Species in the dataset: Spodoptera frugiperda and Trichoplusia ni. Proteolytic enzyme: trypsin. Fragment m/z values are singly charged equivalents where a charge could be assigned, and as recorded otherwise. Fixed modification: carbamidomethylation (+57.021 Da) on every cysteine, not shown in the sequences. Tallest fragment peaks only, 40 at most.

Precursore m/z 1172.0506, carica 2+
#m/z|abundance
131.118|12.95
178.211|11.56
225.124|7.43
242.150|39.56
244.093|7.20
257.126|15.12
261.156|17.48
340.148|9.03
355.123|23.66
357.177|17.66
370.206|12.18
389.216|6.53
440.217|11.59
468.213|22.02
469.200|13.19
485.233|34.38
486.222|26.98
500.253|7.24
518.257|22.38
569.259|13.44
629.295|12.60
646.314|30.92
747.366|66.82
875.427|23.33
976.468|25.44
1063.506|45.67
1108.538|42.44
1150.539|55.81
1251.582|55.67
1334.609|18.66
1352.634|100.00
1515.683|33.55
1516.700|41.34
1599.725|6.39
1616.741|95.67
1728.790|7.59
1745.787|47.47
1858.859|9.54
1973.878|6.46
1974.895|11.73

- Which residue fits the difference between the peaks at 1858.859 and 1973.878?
  The gap is 115.019, which matches aspartate (D), residue mass 115.027.

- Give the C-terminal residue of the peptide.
  Lysine, symbol K.

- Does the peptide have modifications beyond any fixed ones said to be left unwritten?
  None.

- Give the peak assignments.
  225.12 = b2-NH3+, 242.15 = b2+, 244.09 = int(QD), 257.13 = int(QQ), 261.16 = y2+, 357.18 = int(QDL), 370.21 = b3+, 389.22 = y3+, 468.21 = b4-NH3+, 485.23 = b4+, 486.22 = int(QDLE), 500.25 = y4-H2O+, 518.26 = y4+, 629.30 = y5-NH3+, 646.31 = y5+, 747.37 = y6+, 875.43 = y7+, 976.47 = y8+, 1063.51 = y9+, 1150.54 = y10+, 1251.58 = y11+, 1334.61 = y12-H2O+, 1352.63 = y12+, 1515.68 = y13+, 1599.73 = y14-NH3+, 1616.74 = y14+, 1728.79 = y15-NH3+, 1745.79 = y15+, 1858.86 = y16+, 1973.88 = y17+, 1974.90 = y17+ isotope

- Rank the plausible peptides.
  * LQQDLETYTTSSTQTQEQNK (firm, 99%)

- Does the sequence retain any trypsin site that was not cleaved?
  Count: 0.